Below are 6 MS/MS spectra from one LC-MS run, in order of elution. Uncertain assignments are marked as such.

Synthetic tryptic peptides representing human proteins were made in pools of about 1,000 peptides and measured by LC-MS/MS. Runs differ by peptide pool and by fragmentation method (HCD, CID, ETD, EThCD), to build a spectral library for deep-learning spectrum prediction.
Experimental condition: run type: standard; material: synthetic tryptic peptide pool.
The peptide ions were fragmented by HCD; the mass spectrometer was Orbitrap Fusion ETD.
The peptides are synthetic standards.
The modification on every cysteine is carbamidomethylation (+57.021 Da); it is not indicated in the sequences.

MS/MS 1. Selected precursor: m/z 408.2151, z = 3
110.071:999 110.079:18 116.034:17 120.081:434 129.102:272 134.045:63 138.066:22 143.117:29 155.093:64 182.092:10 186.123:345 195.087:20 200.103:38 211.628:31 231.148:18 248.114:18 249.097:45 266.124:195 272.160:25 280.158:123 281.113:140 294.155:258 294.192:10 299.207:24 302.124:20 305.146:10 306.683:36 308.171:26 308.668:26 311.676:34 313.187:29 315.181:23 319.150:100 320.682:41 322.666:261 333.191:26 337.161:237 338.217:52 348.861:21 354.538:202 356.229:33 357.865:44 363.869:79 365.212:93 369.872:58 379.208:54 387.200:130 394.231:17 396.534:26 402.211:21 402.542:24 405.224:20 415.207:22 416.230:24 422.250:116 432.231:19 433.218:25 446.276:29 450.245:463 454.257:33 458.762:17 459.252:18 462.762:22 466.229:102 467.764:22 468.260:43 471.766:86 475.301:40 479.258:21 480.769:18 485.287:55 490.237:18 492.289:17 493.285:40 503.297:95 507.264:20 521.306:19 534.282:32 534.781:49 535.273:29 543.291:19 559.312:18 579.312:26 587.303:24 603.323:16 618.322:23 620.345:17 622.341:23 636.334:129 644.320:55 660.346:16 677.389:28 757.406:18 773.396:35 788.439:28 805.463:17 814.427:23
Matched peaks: 110.071 Imm-H | 116.034 y1-H2O | 120.081 Imm-F | 134.045 y1 | 186.123 int GK | 195.087 int HG | 200.103 int QA | 248.114 b2-H2O | 249.097 b2-NH3 | 266.124 b2 | 281.113 y2 | 294.155 b5^2 | 299.207 int IGK | 308.171 int IHG | 313.187 int QAI | 319.150 b3-H2O | 322.666 b6^2 | 333.191 int GKF | 337.161 b3 | 356.229 int GIGK | 379.208 b7^2 | 387.200 y7^2 | 402.211 precursor-H2O^3 | 402.542 precursor-NH3^3 | 422.250 a4 | 432.231 b4-H2O | 433.218 b4-NH3 | 446.276 int IGKF | 450.245 b4 | 462.762 b9-H2O^2 | 466.229 y4 | 471.766 b9^2 | 479.258 y9^2 | 534.282 y10-H2O^2 | 534.781 y10-NH3^2 | 543.291 y10^2 | 559.312 a5 | 579.312 y5 | 587.303 b5 | 618.322 y6-H2O | 636.334 y6 | 644.320 b6 | 757.406 b7 | 773.396 y7 | 814.427 b8
Candidates, best first:
  HQAIHGIGKFD	99%
Modifications: none
Chemical formula: C55H83N17O15
Precursor mass error: -1.6 ppm
Share of listed intensity explained: 70%
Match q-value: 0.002

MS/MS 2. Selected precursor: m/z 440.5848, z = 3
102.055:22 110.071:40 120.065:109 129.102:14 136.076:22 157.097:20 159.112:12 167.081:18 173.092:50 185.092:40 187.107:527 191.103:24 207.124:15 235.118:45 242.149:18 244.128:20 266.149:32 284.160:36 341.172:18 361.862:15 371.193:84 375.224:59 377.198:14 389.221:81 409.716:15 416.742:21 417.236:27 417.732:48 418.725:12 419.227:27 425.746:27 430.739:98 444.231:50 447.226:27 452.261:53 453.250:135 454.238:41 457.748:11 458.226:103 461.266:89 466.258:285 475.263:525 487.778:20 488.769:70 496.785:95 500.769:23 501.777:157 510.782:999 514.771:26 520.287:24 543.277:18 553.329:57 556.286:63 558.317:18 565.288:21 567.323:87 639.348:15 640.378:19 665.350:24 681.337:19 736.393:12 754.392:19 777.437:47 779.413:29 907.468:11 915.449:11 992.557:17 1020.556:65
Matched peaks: 102.055 Imm-E | 110.071 Imm-H | 173.092 int TA | 187.107 y2 | 242.149 b2 | 244.128 int TAA | 371.193 b3 | 389.221 b6^2 | 430.739 b7-H2O^2 | 466.258 b8-H2O^2 | 475.263 b8^2 | 501.777 b9-H2O^2 | 510.782 b9^2 | 558.317 b10-H2O^2 | 567.323 b10^2 | 640.378 b5 | 777.437 b6 | 992.557 a9 | 1020.556 b9
Candidates, best first:
  IQERLHTAALPA	99%
Modifications: none
Chemical formula: C58H98N18O17
Precursor mass error: -2.4 ppm
Share of listed intensity explained: 65%
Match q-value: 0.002

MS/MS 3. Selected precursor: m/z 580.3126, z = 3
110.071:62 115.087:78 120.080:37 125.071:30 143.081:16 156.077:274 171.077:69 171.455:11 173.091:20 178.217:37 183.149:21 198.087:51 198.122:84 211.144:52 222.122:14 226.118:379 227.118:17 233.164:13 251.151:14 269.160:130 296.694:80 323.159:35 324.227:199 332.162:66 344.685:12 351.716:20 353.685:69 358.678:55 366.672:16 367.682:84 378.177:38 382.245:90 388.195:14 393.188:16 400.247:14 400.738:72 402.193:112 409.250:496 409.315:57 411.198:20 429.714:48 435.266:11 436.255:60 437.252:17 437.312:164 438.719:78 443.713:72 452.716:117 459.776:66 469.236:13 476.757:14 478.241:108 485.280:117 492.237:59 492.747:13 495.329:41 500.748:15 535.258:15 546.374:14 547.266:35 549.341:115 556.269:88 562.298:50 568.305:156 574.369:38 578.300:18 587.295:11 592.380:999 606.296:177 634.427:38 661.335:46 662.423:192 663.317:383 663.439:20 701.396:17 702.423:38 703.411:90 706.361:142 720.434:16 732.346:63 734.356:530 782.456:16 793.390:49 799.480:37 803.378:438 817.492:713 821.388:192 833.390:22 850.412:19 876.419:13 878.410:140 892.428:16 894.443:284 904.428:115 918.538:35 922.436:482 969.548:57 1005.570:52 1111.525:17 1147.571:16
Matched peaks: 110.071 Imm-H | 120.080 Imm-F | 156.077 y1 | 183.149 int PL-CO | 198.122 int PQ-CO | 211.144 int PL | 226.118 int PQ | 251.151 y2-H2O | 269.160 y2 | 296.694 y5^2 | 323.159 b7-H2O^2 | 324.227 int PLL | 332.162 b7^2 | 358.678 b8-H2O^2 | 367.682 b8^2 | 382.245 y3 | 400.738 y7-NH3^2 | 402.193 b9-H2O^2 | 409.250 y7^2 | 411.198 b9^2 | 436.255 int PQPL | 437.312 int PLLL | 452.716 b10-H2O^2 | 459.776 y8^2 | 478.241 b4 | 495.329 y4 | 535.258 b5 | 549.341 int PQPLL | 578.300 a6 | 592.380 y5 | 606.296 b6 | 662.423 int PQPLLL | 663.317 b7 | 703.411 y6-NH3 | 706.361 a8 | 720.434 y6 | 734.356 b8 | 793.390 a9 | 803.378 b9-H2O | 817.492 y7 | 821.388 b9 | 894.443 a10 | 904.428 b10-H2O | 918.538 y8 | 922.436 b10 | 1005.570 y9
Candidates, best first:
  SRFSGAGASTPQPLLLH	99%
Modifications: none
Chemical formula: C77H123N23O23
Precursor mass error: -0.1 ppm
Share of listed intensity explained: 80%
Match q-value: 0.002

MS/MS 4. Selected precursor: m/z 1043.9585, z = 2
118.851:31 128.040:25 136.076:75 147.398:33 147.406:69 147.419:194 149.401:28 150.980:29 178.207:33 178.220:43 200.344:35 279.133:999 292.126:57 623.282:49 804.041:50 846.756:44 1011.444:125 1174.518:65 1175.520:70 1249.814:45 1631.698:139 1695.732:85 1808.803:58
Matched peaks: 136.076 Imm-Y | 279.133 y2 | 292.126 int QY | 623.282 b5 | 1011.444 b8 | 1174.518 b9 | 1175.520 b9 13C | 1631.698 b13-CH4SO | 1808.803 b14
Candidates, best first:
  SRTYDM[Oxidation]IQYYQN[Deamidated]DIPY	65%
  SRTYDM[Oxidation]IQYYQ[Deamidated]NDIPY	15%

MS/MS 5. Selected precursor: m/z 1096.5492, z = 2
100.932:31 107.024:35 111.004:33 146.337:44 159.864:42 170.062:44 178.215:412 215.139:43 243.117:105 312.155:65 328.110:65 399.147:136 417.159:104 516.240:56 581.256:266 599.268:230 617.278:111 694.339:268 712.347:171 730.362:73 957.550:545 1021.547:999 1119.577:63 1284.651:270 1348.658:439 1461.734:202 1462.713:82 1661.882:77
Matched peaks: 215.139 int TI | 399.147 b4-H2O | 417.159 b4 | 599.268 b6-H2O | 617.278 b6 | 712.347 b13^2 | 730.362 b7 | 957.550 y8-CH4SO | 1021.547 y8 | 1284.651 y11-CH4SO | 1348.658 y11 | 1461.734 y12 | 1661.882 y14
Candidates, best first:
  AEDTISILPDDPRQM[Oxidation]TLLF picked at isotope +1	70%
  AEDTISILPDDP[Oxidation]RQMTLLF picked at isotope +1	20%
The doubt is over which residue is modified.

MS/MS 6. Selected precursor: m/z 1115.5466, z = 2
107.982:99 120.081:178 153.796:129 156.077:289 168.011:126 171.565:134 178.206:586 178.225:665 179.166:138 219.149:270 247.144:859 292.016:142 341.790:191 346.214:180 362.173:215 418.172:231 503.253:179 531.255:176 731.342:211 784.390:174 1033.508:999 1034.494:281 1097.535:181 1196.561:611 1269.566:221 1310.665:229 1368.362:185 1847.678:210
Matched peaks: 120.081 Imm-F | 156.077 y1 | 219.149 a2 | 247.144 b2 | 346.214 b3 | 362.173 int VFD | 418.172 y3 | 503.253 int IYPE | 531.255 y4 | 1033.508 y8 | 1196.561 y9
Candidates, best first:
  FVVFDANQIYPEYLIDFH	90%
Modifications: none
Chemical formula: C109H148N22O29
Precursor mass error: +0.2 ppm
Share of listed intensity explained: 52%
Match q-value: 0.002